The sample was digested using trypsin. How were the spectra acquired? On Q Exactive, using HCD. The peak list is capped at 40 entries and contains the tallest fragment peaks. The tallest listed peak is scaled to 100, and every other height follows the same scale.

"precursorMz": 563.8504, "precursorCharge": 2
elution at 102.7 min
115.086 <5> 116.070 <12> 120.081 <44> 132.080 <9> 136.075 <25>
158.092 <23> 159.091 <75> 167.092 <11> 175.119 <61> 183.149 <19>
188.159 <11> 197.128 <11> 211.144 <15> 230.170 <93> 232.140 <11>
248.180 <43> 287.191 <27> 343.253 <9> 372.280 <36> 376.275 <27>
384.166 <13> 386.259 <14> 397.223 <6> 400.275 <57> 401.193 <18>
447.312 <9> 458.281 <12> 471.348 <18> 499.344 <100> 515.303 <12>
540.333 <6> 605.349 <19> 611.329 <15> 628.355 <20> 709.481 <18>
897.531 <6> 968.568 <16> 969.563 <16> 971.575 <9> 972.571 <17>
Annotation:
| m/z | ion |
|---|---|
| 175.119 | y1 +R |
| 232.140 | y2 +G |
| 628.355 | y5 +PLW |
| 287.191 | b1 +(+229.16)-G |
| 400.275 | b2 +I |
| 499.344 | b3 +V |
| 709.481 | b5 +PL |
| 158.092 | y1-NH3 |
| 401.193 | y3-NH3 |
| 611.329 | y5-NH3 |
| 372.280 | a2 |
| 471.348 | a3 |
| 183.149 | internal PL-CO |
| 197.128 | internal VP |
| 211.144 | internal PL |
| 397.223 | internal PLW |
| 159.091 | imm(W) |
| 230.170 | whole tag |
Proposed sequence: (+229.16)-GIVPLWGR
ID confidence: 50%
Not ruled out: (+229.16)-GLVPLWGR [50%]
The sequence fits with Ile and with Leu.
Precursor neutral mass: 1125.686 Da